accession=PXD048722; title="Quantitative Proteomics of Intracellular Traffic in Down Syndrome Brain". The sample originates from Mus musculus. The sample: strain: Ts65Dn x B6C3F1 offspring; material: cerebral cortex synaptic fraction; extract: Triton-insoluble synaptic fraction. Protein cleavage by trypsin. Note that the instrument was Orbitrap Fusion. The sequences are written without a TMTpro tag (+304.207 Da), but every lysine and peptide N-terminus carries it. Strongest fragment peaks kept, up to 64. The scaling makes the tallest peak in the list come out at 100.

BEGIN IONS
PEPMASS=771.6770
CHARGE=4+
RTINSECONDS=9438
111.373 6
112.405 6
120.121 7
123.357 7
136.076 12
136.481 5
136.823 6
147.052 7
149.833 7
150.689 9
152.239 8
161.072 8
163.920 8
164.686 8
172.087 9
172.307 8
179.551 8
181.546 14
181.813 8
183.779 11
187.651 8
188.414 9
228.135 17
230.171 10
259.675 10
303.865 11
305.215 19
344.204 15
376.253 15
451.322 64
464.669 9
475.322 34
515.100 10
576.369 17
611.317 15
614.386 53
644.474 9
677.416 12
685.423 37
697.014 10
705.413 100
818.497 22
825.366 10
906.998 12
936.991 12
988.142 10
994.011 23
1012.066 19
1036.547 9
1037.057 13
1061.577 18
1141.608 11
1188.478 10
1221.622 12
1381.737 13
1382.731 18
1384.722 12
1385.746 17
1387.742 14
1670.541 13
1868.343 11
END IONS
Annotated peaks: Y immonium (136.076) | LN internal (228.135) | intact tag (305.215) | b1 (376.253) | y1 (451.322) | b2 (475.322) | b3 (576.369) | y2 (614.386) | a4 (677.416) | y3 (685.423) | b4 (705.413) | b5 (818.497) | y13^2 (906.998) | b14^2 (936.991) | b15^2 (994.011) | y15^2 (1012.066) | b7 (1061.577) | b8-17 (1141.608)
Match: AVTELNEPLSNEDRNLLSVAYK, very strong
Molecular formula: C123[13C]14H225N31[15N]4O44; Backbone bonds with an ion: 12 of 21; Neutral mass: 3082.679 Da